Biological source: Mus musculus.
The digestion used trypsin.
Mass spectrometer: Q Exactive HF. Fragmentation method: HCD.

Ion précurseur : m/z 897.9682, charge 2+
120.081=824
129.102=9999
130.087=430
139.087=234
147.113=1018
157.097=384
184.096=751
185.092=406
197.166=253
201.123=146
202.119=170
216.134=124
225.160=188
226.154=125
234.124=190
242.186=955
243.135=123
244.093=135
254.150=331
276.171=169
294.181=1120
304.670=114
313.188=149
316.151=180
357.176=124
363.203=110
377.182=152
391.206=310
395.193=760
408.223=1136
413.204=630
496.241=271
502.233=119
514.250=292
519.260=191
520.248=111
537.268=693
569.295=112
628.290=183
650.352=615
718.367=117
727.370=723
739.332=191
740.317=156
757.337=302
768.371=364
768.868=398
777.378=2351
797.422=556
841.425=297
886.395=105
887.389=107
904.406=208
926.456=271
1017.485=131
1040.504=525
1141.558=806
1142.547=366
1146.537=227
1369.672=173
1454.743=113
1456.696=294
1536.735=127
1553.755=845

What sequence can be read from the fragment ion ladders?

Neutral precursor mass: 1793.922 Da, from m/z 897.9682 at charge 2+.

Reading the y ions from the C-terminus, with water plus a proton (19.018) as the start:
y1 147.113: +128.095 = K
y2 294.181: +147.068 = F
y3 408.223: +114.042 = N
y4 537.268: +129.045 = E
y5 650.352: +113.084 = L/I
y6 797.422: +147.070 = F
y7 926.456: +129.034 = E
y8 1040.504: +114.048 = N
y9 1141.558: +101.054 = T
y ion 1369.672: +228.114 = maybe D + L/I, or E + V; order not shown
y ion 1456.696: +87.024 = S
y ion 1553.755: +97.059 = P
MH+ exceeds the last y ion by 241.17, corresponding to maybe K + L/I; order not shown

Sequence with mass gaps: (241.17 Da)PS(228.114 Da)TNEFLENFK. Leu and Ile weigh the same, so both are written L.

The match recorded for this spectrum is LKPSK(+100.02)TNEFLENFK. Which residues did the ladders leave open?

Gap 241.17 -> LK (241.179)
Gap 228.114 -> K(+100.02) (228.111)
Calculated mass 1793.920 Da; observed 1793.922 Da.

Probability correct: 90%
Assigned peaks: 120.081 -> immonium F | 129.102 -> y1-H2O | 130.087 -> y1-NH3 | 147.113 -> y1 | 157.097 -> internal PS-CO | 185.092 -> internal PS | 225.160 -> b2-NH3 | 226.154 -> internal KP | 242.186 -> b2 | 243.135 -> internal LE | 244.093 -> internal NE | 276.171 -> y2-H2O | 294.181 -> y2 | 313.188 -> internal KPS | 316.151 -> internal SK(+100.02) | 357.176 -> internal LEN | 395.193 -> internal PSK(+100.02)-H2O | 408.223 -> y3 | 413.204 -> internal PSK(+100.02) | 514.250 -> internal PSK(+100.02)T | 519.260 -> y4-H2O | 537.268 -> y4 | 628.290 -> internal PSK(+100.02)TN | 650.352 -> y5 | 757.337 -> internal PSK(+100.02)TNE | 768.371 -> y12-H2O++ | 768.868 -> y12-NH3++ | 777.378 -> y12++ | 797.422 -> y6 | 841.425 -> y13++ | 926.456 -> y7 | 1040.504 -> y8 | 1141.558 -> y9 | 1369.672 -> y10 | 1456.696 -> y11 | 1536.735 -> y12-NH3 | 1553.755 -> y12